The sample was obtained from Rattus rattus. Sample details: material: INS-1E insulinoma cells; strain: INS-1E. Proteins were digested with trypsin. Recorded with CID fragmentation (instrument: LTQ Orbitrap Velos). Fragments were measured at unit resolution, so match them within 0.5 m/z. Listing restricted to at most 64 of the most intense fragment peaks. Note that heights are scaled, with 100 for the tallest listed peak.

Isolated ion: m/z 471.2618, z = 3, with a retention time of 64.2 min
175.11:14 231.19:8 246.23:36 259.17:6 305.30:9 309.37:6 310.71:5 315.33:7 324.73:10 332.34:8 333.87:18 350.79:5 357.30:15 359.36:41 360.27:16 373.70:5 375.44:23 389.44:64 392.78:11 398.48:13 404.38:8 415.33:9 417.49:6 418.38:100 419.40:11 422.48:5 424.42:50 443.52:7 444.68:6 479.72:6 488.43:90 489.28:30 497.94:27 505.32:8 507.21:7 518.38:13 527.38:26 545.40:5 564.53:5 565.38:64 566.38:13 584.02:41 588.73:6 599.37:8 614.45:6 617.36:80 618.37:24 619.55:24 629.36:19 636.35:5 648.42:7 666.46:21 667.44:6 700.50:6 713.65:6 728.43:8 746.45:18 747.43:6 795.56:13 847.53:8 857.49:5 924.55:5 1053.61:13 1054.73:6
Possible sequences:
  (itraq8)-LFTEEELAR (0.99)
Bond coverage: 8 of 8 | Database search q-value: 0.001 | Precursor neutral mass: 1410.764 Da
Peak annotations:
- b1, 418.38
- y4, 488.43
- y5, 617.36
- b4-H2O(2+), 389.44
- b2, 565.38
- y7(2+), 424.42
- y3, 359.36
- b7(2+), 584.02
- y2, 246.23
- y4 13C, 489.28
- y8(2+), 497.94
- b6(2+), 527.38
- b8(2+), 619.55
- y5 13C, 618.37
- b3, 666.46
- y6, 746.45
- b3(2+), 333.87
- y1, 175.11
- b2 13C, 566.38
- b4, 795.56
- b6-H2O(2+), 518.38
- b4(2+), 398.48
- b6, 1053.61
- b1 13C, 419.40
- y7-H2O(2+), 415.33
- y6-H2O, 728.43
- y5-H2O, 599.37
- y7, 847.53
- b3-H2O, 648.42
- b6 13C, 1054.73
- y6 13C, 747.43
- y5(2+), 309.37
- b3 13C, 667.44
- y6(2+), 373.70
- b5, 924.55